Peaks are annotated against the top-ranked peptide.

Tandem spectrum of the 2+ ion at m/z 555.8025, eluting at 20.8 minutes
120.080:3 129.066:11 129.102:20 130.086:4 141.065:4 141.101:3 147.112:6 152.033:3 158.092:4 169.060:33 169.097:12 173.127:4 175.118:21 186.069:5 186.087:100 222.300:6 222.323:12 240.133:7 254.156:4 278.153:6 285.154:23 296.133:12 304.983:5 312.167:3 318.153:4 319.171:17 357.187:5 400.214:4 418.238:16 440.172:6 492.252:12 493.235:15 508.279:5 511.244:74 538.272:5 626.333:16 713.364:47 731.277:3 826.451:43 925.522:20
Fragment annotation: 175.118 = y1 +R; 319.171 = y3 +SG; 418.238 = y4 +V; 278.153 = y5++ +H; 626.333 = y6 +A; 713.364 = y7 +S; 357.187 = y7++; 826.451 = y8 +L; 925.522 = y9 +V; 186.087 = b2 +GQ; 285.154 = b3 +V; 538.272 = y5-NH3; 169.060 = b2-NH3; 158.092 = a2; 296.133 = int SAH
Best candidate: GQVLSAHVSGR, 99%
Formula: C46H79N17O15
Calculated monoisotopic mass: 1109.5942 Da
Precursor mass error: -3.3 ppm
Bond coverage: 8 of 10
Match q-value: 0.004
Specificity: one end was not made by the enzyme

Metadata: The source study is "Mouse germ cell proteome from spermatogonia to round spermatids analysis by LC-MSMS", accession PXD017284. Material from Mus musculus was analysed. The digest was prepared with trypsin. Run on Q Exactive HF, fragmented with HCD.